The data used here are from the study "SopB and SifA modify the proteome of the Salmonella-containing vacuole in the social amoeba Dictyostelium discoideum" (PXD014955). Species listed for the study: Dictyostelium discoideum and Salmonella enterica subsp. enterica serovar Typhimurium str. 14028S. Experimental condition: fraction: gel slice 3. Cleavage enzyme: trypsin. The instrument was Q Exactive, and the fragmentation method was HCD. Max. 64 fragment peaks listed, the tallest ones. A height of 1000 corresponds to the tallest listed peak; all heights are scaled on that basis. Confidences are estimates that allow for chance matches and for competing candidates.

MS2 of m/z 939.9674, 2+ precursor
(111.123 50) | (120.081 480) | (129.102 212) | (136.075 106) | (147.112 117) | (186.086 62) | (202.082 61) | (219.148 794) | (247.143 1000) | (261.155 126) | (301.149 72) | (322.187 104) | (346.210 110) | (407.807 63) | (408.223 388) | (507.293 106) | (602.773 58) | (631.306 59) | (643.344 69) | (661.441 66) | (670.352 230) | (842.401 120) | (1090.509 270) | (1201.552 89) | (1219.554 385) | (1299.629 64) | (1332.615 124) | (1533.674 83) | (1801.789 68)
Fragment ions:
imm F 120.081
y1-H2O 129.102
imm Y 136.075
y1 147.112
int(SN) 202.082
a2 219.148
b2 247.143
y2 261.155
int(VSN) 301.149
b3 346.210
y3 408.223
y4 507.293
b6-NH3 643.344
y5 670.352
y7 842.401
y9 1090.509
y10-H2O 1201.552
y10 1219.554
Rank 1: VFVSNLETFGDYVFNK (prob. 0.99)
Mods: none
Precursor error: +0.1 ppm
Intensity explained: 86%
Bonds covered: 10 of 15
Organism: Dictyostelium discoideum
Neutral mass: 1877.920 Da